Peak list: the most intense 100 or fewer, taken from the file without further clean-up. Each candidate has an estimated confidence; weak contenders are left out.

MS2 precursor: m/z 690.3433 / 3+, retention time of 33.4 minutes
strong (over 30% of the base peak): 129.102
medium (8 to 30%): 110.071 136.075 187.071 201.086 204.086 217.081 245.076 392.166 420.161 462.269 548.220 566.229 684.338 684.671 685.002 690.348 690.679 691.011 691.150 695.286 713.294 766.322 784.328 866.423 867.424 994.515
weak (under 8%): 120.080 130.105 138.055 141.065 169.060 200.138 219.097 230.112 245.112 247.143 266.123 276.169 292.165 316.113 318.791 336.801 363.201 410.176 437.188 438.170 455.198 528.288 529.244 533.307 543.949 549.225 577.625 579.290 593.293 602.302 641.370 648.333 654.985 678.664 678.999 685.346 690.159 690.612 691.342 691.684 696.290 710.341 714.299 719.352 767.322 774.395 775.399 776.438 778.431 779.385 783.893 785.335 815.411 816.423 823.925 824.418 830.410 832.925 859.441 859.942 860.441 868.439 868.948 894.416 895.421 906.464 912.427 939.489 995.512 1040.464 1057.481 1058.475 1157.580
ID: EGNHQFAKYKSFKVADEA
Reliability: 0.99
PTMs: none; Mass error: +3.2 ppm; Share of listed intensity explained: 59%; Source protein: Ficolin-1 (FCN1, O00602); Residues: 212-229; Organism: Homo sapiens; Observed mass: 2068.008 Da; Residues the ladder does not order: E1-G2, N3-H4, K13-V14, E17-A18
Interpreted peaks:
* 219.097 = y2
* 779.385 = y7
* 866.423 = y8
* 994.515 = y9
* 1157.580 = y10
* 579.290 = y10^2
* 187.071 = b2
* 438.170 = b4
* 566.229 = b5
* 713.294 = b6
* 784.328 = b7
* 912.427 = b8
* 602.302 = b10^2
* 719.352 = b12^2
* 832.925 = b14^2
* 868.439 = b15^2
* 201.086 = y2-H2O
* 316.113 = y3-H2O
* 169.060 = b2-H2O
* 420.161 = b4-H2O
* 548.220 = b5-H2O
* 695.286 = b6-H2O
* 766.322 = b7-H2O
* 894.416 = b8-H2O
* 1057.481 = b9-H2O
* 529.244 = b9-H2O^2
* 593.293 = b10-H2O^2
* 710.341 = b12-H2O^2
* 774.395 = b13-H2O^2
* 823.925 = b14-H2O^2
* 824.418 = b14-NH3^2
* 859.441 = b15-H2O^2
* 410.176 = a4
* 684.338 = p-H2O^3
* 684.671 = p-NH3^3
* 200.138 = AK internal
* 217.081 = DE-CO internal
* 245.076 = DE internal
* 266.123 = HQ internal
* 276.169 = FK internal
* 292.165 = KY internal
* 363.201 = AKY internal
* 437.188 = GNHQ internal
* 462.269 = SFKV internal
* 110.071 = imm(H)
* 120.080 = imm(F)
* 136.075 = imm(Y)
* 549.225 = b5-H2O 13C
* 685.002 = p-NH3^3 13C
* 696.290 = b6-H2O 13C
* 714.299 = b6 13C
* 767.322 = b7-H2O 13C
* 785.335 = b7 13C
* 859.942 = b15-H2O^2 13C
* 860.441 = b15-H2O^2 13C2
* 867.424 = y8 13C
* 868.948 = b15^2 13C
* 895.421 = b8-H2O 13C
* 995.512 = y9 13C
* 1058.475 = b9-H2O 13C

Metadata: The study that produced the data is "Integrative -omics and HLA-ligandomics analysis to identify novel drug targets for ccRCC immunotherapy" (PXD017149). Derived from Homo sapiens. Conditions of this sample: material: tumor tissue; clinical group: clear cell renal cell carcinoma; extract: HLA class II peptides (Tü39 and L243 immunoprecipitation). Data were acquired on peptides that had not been treated with a protease. Measured on LTQ Orbitrap (HCD).